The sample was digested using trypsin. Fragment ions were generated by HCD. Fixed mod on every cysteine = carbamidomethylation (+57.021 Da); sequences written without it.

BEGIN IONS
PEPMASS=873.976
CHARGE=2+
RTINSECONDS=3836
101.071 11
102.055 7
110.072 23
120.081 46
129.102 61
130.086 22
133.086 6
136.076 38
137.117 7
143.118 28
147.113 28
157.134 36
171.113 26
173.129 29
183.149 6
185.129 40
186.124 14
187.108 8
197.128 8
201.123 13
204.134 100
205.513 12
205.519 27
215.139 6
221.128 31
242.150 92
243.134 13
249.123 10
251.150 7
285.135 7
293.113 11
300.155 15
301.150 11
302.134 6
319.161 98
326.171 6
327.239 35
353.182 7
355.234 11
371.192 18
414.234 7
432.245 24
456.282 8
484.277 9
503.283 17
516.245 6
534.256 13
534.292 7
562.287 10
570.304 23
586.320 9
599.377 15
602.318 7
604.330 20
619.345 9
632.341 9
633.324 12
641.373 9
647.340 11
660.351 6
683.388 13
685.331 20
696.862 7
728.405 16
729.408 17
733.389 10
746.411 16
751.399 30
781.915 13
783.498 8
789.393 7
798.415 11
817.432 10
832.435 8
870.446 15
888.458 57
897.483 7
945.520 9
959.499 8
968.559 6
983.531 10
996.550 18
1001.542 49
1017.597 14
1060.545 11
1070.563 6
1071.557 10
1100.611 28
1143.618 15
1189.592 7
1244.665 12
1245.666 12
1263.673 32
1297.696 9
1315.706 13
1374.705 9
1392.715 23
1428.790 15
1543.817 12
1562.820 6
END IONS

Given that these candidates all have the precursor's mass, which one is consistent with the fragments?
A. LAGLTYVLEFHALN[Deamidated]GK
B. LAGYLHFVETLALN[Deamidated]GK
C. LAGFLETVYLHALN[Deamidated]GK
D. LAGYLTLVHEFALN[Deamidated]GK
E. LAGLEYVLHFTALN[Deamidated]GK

LAGLEYVLHFTALN[Deamidated]GK, listed as E. Matched b and y ions per candidate: 19 for A, 15 for B, 15 for C, 16 for D and 29 for E.

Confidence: confident
Ion assignments: 102.055 [imm(E)]; 110.072 [imm(H)]; 120.081 [imm(F)]; 129.102 [y1-H2O]; 130.086 [y1-NH3]; 136.076 [imm(Y)]; 143.118 [int(GL-CO)]; 147.113 [y1]; 157.134 [a2]; 171.113 [int(GL)]; 185.129 [b2]; 186.124 [y2-H2O]; 187.108 [y2-NH3]; 204.134 [y2]; 215.139 [int(LE-CO)]; 221.128 [int(FT-CO)]; 242.150 [b3]; 243.134 [int(LE)]; 249.123 [int(FT)]; 251.150 [int(LH)]; 285.135 [int(HF)]; 293.113 [int(EY)]; 300.155 [int(GLE)]; 301.150 [y3-H2O]; 302.134 [y3-NH3]; 319.161 [y3]; 327.239 [a4]; 355.234 [b4]; 371.192 [int(AGLE)]; 414.234 [y4-H2O]; 432.245 [y4]; 456.282 [a5]; 484.277 [b5]; 503.283 [y5]; 586.320 [y6-H2O]; 604.330 [y6]; 619.345 [a6]; 632.341 [y11^2]; 647.340 [b6]; 696.862 [y12^2]; 728.405 [b7-H2O]; 733.389 [y7-H2O]; 746.411 [b7]; 751.399 [y7]; 781.915 [y14^2]; 817.432 [y15^2]; 870.446 [y8-H2O]; 888.458 [y8]; 968.559 [a9]; 983.531 [y9-H2O]; 996.550 [b9]; 1001.542 [y9]; 1100.611 [y10]; 1143.618 [b10]; 1244.665 [b11]; 1245.666 [y11-H2O]; 1263.673 [y11]; 1297.696 [b12-H2O]; 1315.706 [b12]; 1374.705 [y12-H2O]; 1392.715 [y12]; 1428.790 [b13]; 1543.817 [b14]; 1562.820 [y14]